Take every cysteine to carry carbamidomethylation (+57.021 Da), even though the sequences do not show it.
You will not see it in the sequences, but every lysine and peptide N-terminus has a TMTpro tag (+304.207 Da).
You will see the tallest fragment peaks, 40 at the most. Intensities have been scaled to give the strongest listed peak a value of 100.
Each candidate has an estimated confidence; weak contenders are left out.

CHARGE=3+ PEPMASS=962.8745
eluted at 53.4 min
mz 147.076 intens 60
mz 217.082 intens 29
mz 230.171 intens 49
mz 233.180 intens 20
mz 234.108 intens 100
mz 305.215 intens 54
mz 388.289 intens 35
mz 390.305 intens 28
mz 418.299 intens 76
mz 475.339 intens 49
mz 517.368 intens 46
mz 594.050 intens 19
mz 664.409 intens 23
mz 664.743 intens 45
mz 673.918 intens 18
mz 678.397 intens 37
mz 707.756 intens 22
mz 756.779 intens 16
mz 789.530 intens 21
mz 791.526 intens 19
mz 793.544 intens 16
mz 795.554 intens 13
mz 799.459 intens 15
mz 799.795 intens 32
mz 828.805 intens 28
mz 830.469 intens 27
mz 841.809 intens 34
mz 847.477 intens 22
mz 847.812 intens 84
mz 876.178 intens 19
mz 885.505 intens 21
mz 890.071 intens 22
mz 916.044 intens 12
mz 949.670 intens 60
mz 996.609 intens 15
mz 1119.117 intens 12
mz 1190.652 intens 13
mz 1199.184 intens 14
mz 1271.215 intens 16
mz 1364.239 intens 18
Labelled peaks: {"147.076": "y1", "234.108": "y2", "418.299": "b1", "517.368": "b2", "949.670": "b3", "475.339": "b3 2+", "673.918": "b7 2+", "890.071": "b8 2+", "217.082": "y2-NH3", "390.305": "a1", "830.469": "internal PNGEK", "305.215": "whole tag"}
Possible peptides:
* IVKPNGEKPDEFESGISQ, probable
Modified residues: only the fixed ones; Elemental formula: C110[13C]21H211N25[15N]6O40; Calculated monoisotopic mass: 2885.5956 Da; Precursor error: +2.1 ppm; Share of listed intensity explained: 45%; Neutral mass: 2885.602 Da; Specificity: one end was not made by the enzyme; Order not fixed by the main ion series: P4-E7, P9-I16

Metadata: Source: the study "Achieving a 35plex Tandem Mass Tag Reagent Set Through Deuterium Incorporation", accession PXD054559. The biological material was derived from Homo sapiens. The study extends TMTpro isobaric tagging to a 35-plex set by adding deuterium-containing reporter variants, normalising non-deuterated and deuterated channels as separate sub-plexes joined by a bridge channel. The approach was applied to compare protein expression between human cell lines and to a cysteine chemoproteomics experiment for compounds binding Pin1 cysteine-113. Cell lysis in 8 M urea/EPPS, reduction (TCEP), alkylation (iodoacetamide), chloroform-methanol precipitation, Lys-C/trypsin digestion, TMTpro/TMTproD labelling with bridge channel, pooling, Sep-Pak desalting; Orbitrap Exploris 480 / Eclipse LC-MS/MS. Sample details: material: cells. The protease used was trypsin. The experiment used HCD for fragmentation.